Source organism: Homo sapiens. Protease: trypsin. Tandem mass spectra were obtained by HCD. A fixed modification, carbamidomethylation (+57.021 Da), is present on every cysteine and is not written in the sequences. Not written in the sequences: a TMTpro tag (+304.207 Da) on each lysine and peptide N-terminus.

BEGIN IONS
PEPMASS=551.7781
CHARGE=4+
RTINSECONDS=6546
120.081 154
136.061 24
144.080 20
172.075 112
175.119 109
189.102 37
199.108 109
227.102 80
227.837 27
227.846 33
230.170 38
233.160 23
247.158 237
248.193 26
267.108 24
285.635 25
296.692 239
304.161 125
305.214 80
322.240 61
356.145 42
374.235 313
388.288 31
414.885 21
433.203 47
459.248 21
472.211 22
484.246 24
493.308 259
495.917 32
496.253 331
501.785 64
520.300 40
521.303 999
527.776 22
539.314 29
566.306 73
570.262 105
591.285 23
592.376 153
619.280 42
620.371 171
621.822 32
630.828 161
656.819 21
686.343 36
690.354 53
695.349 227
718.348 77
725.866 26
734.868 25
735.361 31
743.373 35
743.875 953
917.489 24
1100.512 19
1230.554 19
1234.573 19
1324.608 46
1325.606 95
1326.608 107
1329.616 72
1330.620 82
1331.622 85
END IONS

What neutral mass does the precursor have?
2203.083 Da, obtained as 4 × (m/z − 1.00728).

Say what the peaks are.
175.12 y1 +R; 304.16 y2 +E; 433.20 y3 +E; 570.26 y4 +H; 285.64 y4^2; 501.79 y5^2 +K; 566.31 y6^2 +E; 630.83 y7^2 +E; 695.35 y8^2 +E; 743.88 y9^2 +P; 496.25 y9^3; 472.21 b1 +S[Phospho]; 619.28 b2 +F; 718.35 b3 +V; 621.82 y7-H2O^2; 686.34 y8-H2O^2; 734.87 y9-H2O^2; 735.36 y9-NH3^2; 521.30 b2-H3PO4; 620.37 b3-H3PO4; 591.29 a2; 690.35 a3; 199.11 int PE-CO; 227.10 int PE; 267.11 int HE; 356.15 int PEE; 917.49 int PEEEK; 120.08 imm. F; 305.21 tag ion

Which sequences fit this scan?
1) S[Phospho]FVPEEEKHEER [0.99]